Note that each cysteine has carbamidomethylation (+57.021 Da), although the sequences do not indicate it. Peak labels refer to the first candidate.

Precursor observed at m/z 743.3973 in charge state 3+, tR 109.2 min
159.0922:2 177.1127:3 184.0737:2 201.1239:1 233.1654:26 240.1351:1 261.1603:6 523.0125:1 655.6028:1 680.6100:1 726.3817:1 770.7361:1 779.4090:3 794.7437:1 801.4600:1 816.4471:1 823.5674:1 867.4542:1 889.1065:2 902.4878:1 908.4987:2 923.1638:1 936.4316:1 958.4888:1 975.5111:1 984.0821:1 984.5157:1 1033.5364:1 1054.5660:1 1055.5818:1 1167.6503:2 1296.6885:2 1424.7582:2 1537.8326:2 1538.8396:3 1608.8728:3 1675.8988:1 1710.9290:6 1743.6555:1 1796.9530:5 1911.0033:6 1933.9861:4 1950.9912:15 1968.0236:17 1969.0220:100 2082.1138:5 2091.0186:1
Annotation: 779.4090 y6, 1054.5660 y8, 1167.6503 y9, 1296.6885 y10, 1424.7582 y11, 1537.8326 y12, 1608.8728 y13, 1796.9530 y15, 1911.0033 y16, 1968.0236 y17, 984.5157 y17 2+, 261.1603 b2, 1950.9912 y17-NH3, 975.5111 y17-H2O 2+, 233.1654 a2, 1538.8396 y12 isotope
Best match: FIGNSTAIQELFKRISEQF, 99%
Modifications: none
Molecular formula: C102H158N26O30
Monoisotopic mass: 2227.1637 Da
Error: +2.8 ppm
Share of listed intensity explained: 39%
Bond coverage: 10 of 18
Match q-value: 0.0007
Order not fixed by the main ion series: F1-I2, S5-T6, F12-K13, R14-F19

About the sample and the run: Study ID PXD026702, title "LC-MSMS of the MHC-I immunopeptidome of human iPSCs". Material from Homo sapiens was analysed. Sample details: strain: Fibro-iPSC; material: cells; treatment: untreated; extract: MHC class I immunoprecipitation (W6/32). Sample preparation did not include digestion with a protease. Mass spectrometer: Q Exactive HF.